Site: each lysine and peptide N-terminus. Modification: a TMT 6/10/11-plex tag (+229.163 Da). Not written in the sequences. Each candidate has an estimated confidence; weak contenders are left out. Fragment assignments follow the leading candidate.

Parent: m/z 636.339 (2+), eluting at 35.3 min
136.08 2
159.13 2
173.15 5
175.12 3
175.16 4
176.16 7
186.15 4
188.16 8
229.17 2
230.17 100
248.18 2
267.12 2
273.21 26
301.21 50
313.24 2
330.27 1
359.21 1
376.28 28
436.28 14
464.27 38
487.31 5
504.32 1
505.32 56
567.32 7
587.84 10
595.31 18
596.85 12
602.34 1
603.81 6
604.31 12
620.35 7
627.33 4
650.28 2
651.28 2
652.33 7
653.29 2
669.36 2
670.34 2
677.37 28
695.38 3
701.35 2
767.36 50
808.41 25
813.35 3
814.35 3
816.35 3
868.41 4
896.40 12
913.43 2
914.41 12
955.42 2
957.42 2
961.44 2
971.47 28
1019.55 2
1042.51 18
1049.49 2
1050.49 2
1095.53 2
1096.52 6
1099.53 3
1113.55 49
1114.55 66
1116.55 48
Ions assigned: 376.28 y1 +K | 505.32 y2 +E | 620.35 y3 +D | 677.37 y4 +G | 808.41 y5 +M | 971.47 y6 +Y | 301.21 b1 +A | 464.27 b2 +Y | 595.31 b3 +M | 652.33 b4 +G | 767.36 b5 +D | 896.40 b6 +E | 487.31 y2-H2O | 602.34 y3-H2O | 273.21 a1 | 436.28 a2 | 567.32 a3 | 868.41 a6 | 627.33 p-H2O++ | 136.08 Imm-Y | 230.17 tag ion
Match: AYMGDEK
Conf.: confident, 99%
Not ruled out: nothing close
Formula: C50[13C]8H92N10[15N]2O17S; Monoisotopic mass: 1270.6633 Da; Explained intensity: 61%; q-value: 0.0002; Source protein: GH01974p (Nepl15, Q95U74); Position in protein: 47-53

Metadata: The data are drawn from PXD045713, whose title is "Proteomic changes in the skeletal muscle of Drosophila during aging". Species of origin: Drosophila melanogaster. The sample: run type: fraction series; strain: w1118; material: thorax (skeletal muscle), male; mixed conditions: age 1 week and 8 weeks; fraction: 12. Digestion enzyme: trypsin. Instrument used: Orbitrap Fusion. Fragmentation used: HCD.